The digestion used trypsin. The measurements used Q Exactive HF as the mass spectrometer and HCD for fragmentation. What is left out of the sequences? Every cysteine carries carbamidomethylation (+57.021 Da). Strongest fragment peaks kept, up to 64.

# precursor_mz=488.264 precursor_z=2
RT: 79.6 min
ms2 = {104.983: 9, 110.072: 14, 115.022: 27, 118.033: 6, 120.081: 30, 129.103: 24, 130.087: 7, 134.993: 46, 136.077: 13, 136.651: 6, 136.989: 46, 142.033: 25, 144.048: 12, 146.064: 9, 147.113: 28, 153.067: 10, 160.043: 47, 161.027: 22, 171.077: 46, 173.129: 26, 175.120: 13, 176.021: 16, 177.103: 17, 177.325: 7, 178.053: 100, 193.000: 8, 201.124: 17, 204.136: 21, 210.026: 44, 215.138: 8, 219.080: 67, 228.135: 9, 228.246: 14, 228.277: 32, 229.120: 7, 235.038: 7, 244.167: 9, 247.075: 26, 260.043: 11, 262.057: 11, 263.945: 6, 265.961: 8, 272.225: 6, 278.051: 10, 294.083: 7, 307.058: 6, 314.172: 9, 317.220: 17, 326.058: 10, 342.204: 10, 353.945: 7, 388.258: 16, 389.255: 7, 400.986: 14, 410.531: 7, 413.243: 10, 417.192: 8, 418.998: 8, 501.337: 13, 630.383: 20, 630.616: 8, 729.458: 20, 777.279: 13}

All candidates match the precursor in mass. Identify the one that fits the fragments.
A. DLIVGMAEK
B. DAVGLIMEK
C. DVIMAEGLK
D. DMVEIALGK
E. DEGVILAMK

Option D, DMVEIALGK.

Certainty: firm
Identified fragments:
mz,ion
129.103,y1-H2O
130.087,y1-NH3
147.113,y1
204.136,y2
219.080,a2
247.075,b2
314.172,int(EIA)
317.220,y3
342.204,int(VEI)
388.258,y4
413.243,int(VEIA)
501.337,y5
630.383,y6
729.458,y7